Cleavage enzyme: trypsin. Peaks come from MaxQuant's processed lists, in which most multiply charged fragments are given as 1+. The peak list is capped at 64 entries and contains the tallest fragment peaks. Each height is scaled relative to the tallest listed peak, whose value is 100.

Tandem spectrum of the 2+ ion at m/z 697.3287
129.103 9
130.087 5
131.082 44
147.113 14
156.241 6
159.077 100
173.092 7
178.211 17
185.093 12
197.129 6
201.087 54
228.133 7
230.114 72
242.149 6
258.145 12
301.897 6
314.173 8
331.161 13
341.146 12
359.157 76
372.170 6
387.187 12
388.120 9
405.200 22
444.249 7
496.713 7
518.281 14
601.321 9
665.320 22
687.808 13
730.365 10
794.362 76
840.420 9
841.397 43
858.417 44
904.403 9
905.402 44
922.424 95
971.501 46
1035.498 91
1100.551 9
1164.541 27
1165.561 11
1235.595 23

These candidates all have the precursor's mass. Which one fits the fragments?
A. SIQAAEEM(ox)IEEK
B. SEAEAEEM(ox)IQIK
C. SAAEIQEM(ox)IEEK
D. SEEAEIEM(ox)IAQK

C fits best. Totals of matched b and y ions: 5 for A, 1 for B, 12 for C and 1 for D.

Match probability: 0.99
Assignments: y1 (147.11), y3 (405.20), y4 (518.28), y5 (665.32), y6 (794.36), y7 (922.42), y8 (1035.50), y9 (1164.54), y10 (1235.60), b2 (159.08), b3 (230.11), b4 (359.16), y1-18 (129.10), y1-17 (130.09), y2-18 (258.15), y3-18 (387.19), y5-64 (601.32), y6-64 (730.37), y7-64 (858.42), y7-18 (904.40), y7-17 (905.40), y8-64 (971.50), y9-64 (1100.55), b4-18 (341.15), a2 (131.08), a4 (331.16), internal AE-28 (173.09), internal AE (201.09), internal IQ (242.15), internal AEI (314.17)